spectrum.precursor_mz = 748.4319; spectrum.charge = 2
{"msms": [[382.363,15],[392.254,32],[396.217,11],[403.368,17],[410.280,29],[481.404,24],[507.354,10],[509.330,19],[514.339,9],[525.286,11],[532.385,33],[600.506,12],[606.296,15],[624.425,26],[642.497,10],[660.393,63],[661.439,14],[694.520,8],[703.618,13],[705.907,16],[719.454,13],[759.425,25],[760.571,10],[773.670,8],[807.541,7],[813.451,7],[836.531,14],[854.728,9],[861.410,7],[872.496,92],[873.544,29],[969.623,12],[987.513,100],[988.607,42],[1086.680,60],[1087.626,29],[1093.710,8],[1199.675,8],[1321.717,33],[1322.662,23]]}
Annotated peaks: [(759.425, "y6"), (872.496, "y7 +L"), (987.513, "y8 +D"), (1199.675, "y10 +IV"), (1321.717, "b12"), (606.296, "b6-18")]
Putative peptide: [-17.0265]-QGKIVDLVKELDR
Assignment confidence: high
Other contenders: nothing close
Elemental formula: C66H114N18O21 | Mass error: +5.8 ppm | Intensity explained: 30% | From protein: Alpha-1-antitrypsin (SERPINA1, P01009) | Position in protein: 190-202 | Protein's organism: Homo sapiens | Order not shown by the fragments: Q1-K3, I4-V5, V8-D12

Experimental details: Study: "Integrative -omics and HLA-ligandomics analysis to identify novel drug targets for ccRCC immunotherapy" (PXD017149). The sample was taken from Homo sapiens. Recorded for this sample: material: tumor tissue; clinical group: clear cell renal cell carcinoma; extract: HLA class II peptides (Tü39 and L243 immunoprecipitation). The peptides were not produced by a protease digestion step. Note that the data were acquired on LTQ Orbitrap with CID fragmentation.